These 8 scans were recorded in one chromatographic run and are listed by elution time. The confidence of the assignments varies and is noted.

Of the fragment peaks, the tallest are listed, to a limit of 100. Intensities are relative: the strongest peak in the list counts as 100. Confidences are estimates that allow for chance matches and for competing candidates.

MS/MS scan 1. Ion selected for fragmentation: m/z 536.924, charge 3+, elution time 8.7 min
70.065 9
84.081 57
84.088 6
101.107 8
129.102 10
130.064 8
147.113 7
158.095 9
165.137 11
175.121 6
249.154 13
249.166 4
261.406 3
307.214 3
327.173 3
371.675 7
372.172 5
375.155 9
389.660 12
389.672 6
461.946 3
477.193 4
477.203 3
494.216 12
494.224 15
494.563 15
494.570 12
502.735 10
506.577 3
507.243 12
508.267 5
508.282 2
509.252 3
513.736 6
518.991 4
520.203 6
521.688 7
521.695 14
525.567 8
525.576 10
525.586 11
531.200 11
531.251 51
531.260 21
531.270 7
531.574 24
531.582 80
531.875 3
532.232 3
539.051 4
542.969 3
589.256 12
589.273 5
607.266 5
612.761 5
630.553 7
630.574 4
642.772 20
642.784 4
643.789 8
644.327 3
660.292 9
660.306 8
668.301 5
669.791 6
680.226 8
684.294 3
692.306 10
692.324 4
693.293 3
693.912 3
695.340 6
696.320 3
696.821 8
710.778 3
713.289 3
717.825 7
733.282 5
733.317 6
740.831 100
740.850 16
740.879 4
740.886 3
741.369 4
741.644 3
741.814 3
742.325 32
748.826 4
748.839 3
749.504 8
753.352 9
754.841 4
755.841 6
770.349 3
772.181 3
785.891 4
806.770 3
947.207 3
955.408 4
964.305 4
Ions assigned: no assignments
Putative peptide: unassigned

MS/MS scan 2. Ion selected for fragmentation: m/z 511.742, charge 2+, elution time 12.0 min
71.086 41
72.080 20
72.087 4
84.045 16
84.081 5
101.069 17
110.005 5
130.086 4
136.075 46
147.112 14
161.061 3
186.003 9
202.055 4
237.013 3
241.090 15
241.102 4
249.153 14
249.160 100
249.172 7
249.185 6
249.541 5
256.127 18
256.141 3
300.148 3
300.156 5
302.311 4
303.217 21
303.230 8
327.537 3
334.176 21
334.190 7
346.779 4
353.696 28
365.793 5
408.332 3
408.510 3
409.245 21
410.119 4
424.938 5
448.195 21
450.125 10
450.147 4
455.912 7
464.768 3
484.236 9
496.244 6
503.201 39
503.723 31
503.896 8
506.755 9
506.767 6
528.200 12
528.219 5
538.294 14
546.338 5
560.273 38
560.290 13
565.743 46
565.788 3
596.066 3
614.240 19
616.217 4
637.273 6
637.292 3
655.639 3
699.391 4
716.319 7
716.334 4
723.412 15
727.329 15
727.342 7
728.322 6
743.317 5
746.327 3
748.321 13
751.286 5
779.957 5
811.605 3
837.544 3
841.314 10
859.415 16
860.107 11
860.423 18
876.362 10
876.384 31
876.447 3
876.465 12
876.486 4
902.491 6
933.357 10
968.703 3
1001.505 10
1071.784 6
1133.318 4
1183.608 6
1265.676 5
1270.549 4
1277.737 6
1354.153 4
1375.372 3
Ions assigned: 147.112 y1 +K; 409.245 y3 +YV; 560.273 y4 +E(+21.98); 746.327 y6 +GE; 859.415 y7 +L; 334.176 b3 +YLG; 614.240 b5 +EE(+21.98); 876.384 b7 +YV; 130.086 y1-NH3; 728.322 y6-H2O; 249.160 a2; 300.156 LGE internal; 72.080 V immonium; 84.045 E-H2O immonium; 84.081 K-NH3 immonium; 136.075 Y immonium
Putative peptide: YLGEEYVK plus a sodium ion in place of a proton (+21.982 Da), site not determined
Match probability: 0.90
Other possibilities: none

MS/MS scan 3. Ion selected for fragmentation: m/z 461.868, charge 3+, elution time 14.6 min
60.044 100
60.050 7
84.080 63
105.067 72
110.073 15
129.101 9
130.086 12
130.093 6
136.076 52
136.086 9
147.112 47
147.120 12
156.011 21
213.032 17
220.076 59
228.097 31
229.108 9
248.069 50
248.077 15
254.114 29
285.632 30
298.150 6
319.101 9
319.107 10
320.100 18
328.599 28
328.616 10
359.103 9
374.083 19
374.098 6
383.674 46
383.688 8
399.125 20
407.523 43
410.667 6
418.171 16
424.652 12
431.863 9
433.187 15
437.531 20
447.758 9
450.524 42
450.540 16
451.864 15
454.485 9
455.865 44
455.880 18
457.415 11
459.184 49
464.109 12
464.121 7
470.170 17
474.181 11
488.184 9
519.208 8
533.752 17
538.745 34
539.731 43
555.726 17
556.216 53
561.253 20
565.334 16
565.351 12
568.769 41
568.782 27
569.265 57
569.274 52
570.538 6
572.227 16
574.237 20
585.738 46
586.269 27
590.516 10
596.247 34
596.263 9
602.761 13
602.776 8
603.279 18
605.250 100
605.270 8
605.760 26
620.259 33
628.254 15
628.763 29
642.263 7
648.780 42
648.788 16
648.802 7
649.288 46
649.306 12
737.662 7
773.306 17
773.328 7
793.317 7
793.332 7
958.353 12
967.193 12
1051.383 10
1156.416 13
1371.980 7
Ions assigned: 147.112 y1 +K; 565.334 y5; 568.769 y10²⁺; 648.780 y11²⁺ +C(+57.02); 248.069 b2 +SC(+57.02); 319.107 b3 +A; 418.171 b4 +V; 129.101 y1-H2O; 130.086 y1-NH3; 60.044 a1; 220.076 a2; 455.865 precursor-H2O³⁺; 84.080 K-NH3 immonium; 136.076 Y immonium; 569.274 y10²⁺ M+1
Putative peptide: SC(+57.02)AVAEYGVYVK with a calcium ion in place of two protons (+37.947 Da); the site is not settled
Match probability: 0.60
Other possibilities: none

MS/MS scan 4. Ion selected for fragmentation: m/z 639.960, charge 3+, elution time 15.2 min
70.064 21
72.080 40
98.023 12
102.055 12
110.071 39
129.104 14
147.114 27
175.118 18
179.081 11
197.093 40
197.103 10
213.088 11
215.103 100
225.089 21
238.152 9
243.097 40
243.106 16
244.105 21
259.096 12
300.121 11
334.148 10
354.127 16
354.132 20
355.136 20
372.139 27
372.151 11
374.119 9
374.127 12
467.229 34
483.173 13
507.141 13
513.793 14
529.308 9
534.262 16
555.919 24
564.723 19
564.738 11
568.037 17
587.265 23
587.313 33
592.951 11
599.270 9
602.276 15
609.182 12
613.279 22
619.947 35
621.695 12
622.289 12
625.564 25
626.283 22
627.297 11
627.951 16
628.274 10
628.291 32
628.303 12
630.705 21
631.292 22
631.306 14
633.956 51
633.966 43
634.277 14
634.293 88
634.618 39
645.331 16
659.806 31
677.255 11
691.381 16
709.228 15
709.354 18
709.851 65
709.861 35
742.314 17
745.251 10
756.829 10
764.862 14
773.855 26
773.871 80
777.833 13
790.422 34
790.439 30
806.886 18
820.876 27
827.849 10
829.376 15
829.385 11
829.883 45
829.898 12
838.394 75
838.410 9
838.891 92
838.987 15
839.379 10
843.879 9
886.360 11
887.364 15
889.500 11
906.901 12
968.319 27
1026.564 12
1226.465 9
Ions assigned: 147.114 y1 +K; 790.422 y7; 889.500 y8 +V; 1026.564 y9 +H; 513.793 y9²⁺; 587.313 y10²⁺ +F; 709.354 y12²⁺ +ED; 773.871 y13²⁺ +E; 838.394 y14²⁺ +E; 592.951 y15³⁺ +T; 243.097 b2 +(+26.02)-DT; 372.139 b3 +E; 745.251 b6 +EED; 564.723 b9²⁺ +FHV; 764.862 y13-H2O²⁺; 829.385 y14-H2O²⁺; 829.883 y14-NH3²⁺; 225.089 b2-H2O; 354.127 b3-H2O; 483.173 b4-H2O; 677.255 b11-H2O²⁺; 827.849 b14-H2O²⁺; 215.103 a2; 633.956 precursor-H2O³⁺; 634.293 precursor-NH3³⁺; 374.119 EED internal; 72.080 V immonium; 102.055 E immonium; 110.071 H immonium; 838.891 y14²⁺ M+1
Putative peptide: (+26.02)-DTEEEDFHVDQVTTVK
Match probability: 0.80
Other possibilities: none

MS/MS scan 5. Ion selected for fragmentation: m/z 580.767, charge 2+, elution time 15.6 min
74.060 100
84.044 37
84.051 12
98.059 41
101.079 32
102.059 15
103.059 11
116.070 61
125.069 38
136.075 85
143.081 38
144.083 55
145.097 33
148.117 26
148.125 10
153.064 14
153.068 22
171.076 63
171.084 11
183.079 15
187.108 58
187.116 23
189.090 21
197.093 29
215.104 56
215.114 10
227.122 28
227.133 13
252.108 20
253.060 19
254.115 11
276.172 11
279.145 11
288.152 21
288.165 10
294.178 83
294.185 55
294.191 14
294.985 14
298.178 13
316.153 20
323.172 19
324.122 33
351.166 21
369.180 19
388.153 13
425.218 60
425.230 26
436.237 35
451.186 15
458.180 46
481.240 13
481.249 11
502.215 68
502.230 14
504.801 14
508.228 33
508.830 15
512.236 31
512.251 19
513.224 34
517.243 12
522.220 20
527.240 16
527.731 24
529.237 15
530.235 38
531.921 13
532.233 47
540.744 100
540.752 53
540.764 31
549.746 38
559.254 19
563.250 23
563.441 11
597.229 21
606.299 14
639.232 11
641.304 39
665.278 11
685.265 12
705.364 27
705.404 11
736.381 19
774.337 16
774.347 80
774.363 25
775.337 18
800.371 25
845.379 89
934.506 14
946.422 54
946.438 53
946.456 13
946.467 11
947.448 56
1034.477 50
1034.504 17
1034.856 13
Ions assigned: 294.178 y2 +FK; 425.218 y3 +M; 774.347 y6 +DYA; 845.379 y7 +A; 946.438 y8 +T; 517.243 y9²⁺ +S; 215.104 b2 +(+26.02)-TS; 316.153 b3 +T; 502.215 b5 +AD; 665.278 b6 +Y; 276.172 y2-H2O; 508.228 y9-H2O²⁺; 197.093 b2-H2O; 369.180 b4-H2O; 187.108 a2; 288.152 a3; 451.186 TADY internal; 74.060 T immonium; 136.075 Y immonium; 947.448 y8 M+1
Putative peptide: (+26.02)-TSTADYAMFK
Match probability: 0.85
Other possibilities: none

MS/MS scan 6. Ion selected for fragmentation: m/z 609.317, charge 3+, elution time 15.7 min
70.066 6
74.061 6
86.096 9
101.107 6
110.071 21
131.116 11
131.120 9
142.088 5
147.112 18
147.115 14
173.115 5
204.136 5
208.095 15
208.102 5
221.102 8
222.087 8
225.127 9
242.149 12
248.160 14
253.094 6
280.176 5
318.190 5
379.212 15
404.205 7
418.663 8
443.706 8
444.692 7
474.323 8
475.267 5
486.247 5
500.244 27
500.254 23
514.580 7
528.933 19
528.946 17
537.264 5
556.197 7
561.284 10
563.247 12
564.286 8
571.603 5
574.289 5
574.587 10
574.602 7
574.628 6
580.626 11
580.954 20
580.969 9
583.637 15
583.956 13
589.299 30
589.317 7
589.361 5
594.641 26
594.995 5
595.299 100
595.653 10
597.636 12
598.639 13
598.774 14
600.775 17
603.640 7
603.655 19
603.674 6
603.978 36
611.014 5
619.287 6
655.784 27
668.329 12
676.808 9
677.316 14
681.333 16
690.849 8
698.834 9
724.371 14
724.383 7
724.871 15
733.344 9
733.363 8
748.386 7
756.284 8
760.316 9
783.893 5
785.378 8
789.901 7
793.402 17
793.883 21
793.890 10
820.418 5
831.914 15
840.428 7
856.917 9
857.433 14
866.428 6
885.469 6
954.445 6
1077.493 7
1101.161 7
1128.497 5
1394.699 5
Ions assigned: 147.112 y1 +K; 74.061 y1²⁺; 248.160 y2 +T; 474.323 y4 +II; 589.361 y5 +D; 724.371 y12²⁺; 856.917 y14²⁺ +QH; 242.149 b2 +LQ; 379.212 b3 +H; 443.706 b7²⁺; 500.244 b8²⁺ +L; 676.808 b11²⁺ +THD; 733.363 b12²⁺ +I; 789.901 b13²⁺ +I; 840.428 b14²⁺ +T; 783.893 y13-H2O²⁺; 225.127 b2-NH3; 475.267 b4-NH3; 831.914 b14-NH3²⁺; 603.640 precursor-NH3³⁺; 86.096 L/I immonium; 101.107 K immonium; 110.071 H immonium; 677.316 b11²⁺ M+1; 724.871 y12²⁺ M+1
Putative peptide: LQHLENELTHDIITK with a sodium ion in place of a proton (+21.982 Da) (unlocalised)
Match probability: 0.90
Other possibilities: none

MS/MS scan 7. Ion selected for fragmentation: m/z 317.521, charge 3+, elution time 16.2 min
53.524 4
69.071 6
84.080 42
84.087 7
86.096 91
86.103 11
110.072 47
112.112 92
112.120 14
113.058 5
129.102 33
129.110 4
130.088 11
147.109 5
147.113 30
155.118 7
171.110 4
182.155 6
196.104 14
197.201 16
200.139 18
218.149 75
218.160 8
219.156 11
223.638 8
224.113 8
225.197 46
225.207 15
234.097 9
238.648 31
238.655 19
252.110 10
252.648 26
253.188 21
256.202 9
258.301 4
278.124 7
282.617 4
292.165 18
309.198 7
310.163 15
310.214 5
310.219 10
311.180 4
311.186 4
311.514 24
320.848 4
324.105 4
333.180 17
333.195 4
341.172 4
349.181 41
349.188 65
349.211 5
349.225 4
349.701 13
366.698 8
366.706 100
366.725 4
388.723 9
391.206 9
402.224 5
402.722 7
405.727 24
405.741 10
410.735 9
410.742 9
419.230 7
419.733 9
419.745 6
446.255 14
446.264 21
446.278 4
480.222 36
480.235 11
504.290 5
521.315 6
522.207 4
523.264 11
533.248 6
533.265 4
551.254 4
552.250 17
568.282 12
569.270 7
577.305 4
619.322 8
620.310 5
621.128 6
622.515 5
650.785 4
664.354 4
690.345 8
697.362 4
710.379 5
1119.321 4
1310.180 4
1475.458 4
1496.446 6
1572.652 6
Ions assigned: 147.113 y1 +K; 218.149 y2 +A; 446.264 y4 +DI; 223.638 y4²⁺; 504.290 b4; 252.648 b4²⁺; 619.322 b5 +D; 310.163 b5²⁺; 366.706 b6²⁺ +I; 402.224 b7²⁺ +A; 129.102 y1-H2O; 130.088 y1-NH3; 200.139 y2-H2O; 311.186 precursor-H2O³⁺; 311.514 precursor-NH3³⁺; 84.080 K-NH3 immonium; 86.096 L/I immonium; 402.722 b7²⁺ M+1
Putative peptide: TFVRDIAK with an M+1 precursor
Match probability: 0.80
Other possibilities: none

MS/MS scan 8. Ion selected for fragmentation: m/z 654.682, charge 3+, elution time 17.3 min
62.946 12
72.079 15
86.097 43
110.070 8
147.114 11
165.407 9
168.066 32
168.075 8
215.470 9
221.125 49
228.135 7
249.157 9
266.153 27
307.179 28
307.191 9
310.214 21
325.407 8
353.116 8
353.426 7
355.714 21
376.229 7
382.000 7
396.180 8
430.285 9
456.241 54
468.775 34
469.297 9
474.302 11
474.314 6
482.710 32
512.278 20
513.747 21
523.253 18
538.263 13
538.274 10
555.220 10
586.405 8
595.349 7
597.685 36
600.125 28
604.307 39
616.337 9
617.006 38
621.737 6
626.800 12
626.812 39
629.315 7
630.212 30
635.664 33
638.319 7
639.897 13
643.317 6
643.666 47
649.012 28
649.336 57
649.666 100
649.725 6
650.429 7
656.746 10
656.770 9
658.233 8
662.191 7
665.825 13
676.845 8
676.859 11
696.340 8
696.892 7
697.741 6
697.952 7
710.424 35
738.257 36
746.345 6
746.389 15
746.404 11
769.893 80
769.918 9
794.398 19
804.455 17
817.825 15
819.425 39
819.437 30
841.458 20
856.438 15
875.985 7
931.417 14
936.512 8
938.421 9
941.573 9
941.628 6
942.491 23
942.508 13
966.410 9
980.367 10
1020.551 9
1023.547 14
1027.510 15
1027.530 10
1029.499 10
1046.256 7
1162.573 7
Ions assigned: no assignments
Putative peptide: no peptide assigned

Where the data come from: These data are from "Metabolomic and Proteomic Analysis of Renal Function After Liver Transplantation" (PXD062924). The sample was taken from Homo sapiens. Serum digested with EasyPep kit; pooled serum depleted of HSA/immunoglobulin; reversed-phase AdvanceBio peptide mapping column, 0.1% formic acid/acetonitrile 51 min gradient; Agilent Q-TOF 6546, positive ESI, iterative MS/MS on pooled sample. Sample details: run type: pooled QC; method: iterative MS/MS, 8 µl injection, HSA/immunoglobulin depleted. Proteins were proteolysed with trypsin. Peptide fragmentation: CID.